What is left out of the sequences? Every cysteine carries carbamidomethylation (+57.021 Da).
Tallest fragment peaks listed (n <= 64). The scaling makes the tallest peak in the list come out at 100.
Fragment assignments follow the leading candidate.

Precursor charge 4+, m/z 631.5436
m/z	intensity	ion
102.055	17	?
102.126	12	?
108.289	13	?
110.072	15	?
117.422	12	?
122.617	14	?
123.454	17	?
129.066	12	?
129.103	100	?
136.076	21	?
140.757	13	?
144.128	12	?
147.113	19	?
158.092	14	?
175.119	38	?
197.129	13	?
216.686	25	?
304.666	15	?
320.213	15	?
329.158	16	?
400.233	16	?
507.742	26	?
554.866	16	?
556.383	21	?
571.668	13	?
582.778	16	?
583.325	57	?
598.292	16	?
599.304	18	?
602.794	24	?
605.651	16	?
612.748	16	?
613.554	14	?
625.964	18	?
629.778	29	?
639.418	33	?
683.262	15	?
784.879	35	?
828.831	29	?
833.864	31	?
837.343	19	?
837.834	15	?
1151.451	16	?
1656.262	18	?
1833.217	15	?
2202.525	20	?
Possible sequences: no peptide assigned

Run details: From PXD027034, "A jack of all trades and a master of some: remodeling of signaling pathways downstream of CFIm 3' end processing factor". The material is from Homo sapiens. The measurements were made on Q Exactive HF.